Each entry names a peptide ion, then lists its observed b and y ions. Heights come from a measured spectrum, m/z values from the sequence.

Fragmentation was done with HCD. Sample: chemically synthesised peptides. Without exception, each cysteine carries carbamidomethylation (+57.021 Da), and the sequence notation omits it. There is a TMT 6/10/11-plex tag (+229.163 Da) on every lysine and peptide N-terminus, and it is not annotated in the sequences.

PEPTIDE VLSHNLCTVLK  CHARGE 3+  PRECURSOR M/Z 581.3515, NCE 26
333.710 18 b(4)++
376.276 37 y(1)+
390.732 100 b(5)++
425.257 3 y(5)++
442.323 3 b(2)+
447.274 70 b(6)++
481.799 9 y(6)++
489.360 70 y(2)+
527.289 38 b(7)++
529.355 5 b(3)+
577.813 25 b(8)++
588.428 28 y(3)+
627.347 18 b(9)++
666.414 11 b(4)+
683.889 8 b(10)++
689.476 48 y(4)+
780.457 6 b(5)+
849.507 47 y(5)+
893.541 5 b(6)+
962.591 15 y(6)+

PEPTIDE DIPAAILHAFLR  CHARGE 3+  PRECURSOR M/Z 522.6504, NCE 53
175.119 24 y(1)+
288.203 4 y(2)+
322.187 16 y(5)++
345.197 100 b(1)+
435.271 9 y(3)+
458.281 73 b(2)+
506.309 20 y(4)+
555.334 18 b(3)+
626.371 41 b(4)+
643.367 8 y(5)+
696.416 1 b(11)++
697.408 16 b(5)+
756.452 3 y(6)+
810.492 1 b(6)+

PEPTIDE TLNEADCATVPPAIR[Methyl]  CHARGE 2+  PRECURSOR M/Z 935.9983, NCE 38
189.135 100 y(1)+
331.218 67 b(1)+
444.302 33 b(2)+
470.309 6 y(4)+
558.345 39 b(3)+
567.361 95 y(5)+
666.430 17 y(6)+
687.387 42 b(4)+
758.425 22 b(5)+
767.477 15 y(7)+
838.515 8 y(8)+
873.452 70 b(6)+
998.545 59 y(9)+
1033.482 18 b(7)+
1104.519 29 b(8)+
1113.572 17 y(10)+
1184.609 25 y(11)+
1205.567 40 b(9)+
1304.635 29 b(10)+
1313.652 12 y(12)+
1427.695 19 y(13)+
1540.779 17 y(14)+

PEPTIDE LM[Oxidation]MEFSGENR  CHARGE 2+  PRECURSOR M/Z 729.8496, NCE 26
175.119 33 y(1)+
289.162 100 y(2)+
343.254 52 b(1)+
475.226 5 y(4)+
490.290 10 b(2)+
562.258 6 y(5)+
621.330 3 b(3)+
709.326 33 y(6)+
750.373 26 b(4)+
838.369 11 y(7)+
897.441 17 b(5)+
969.409 22 y(8)+
984.473 11 b(6)+
1041.495 6 b(7)+
1170.537 52 b(8)+
1284.580 16 b(9)+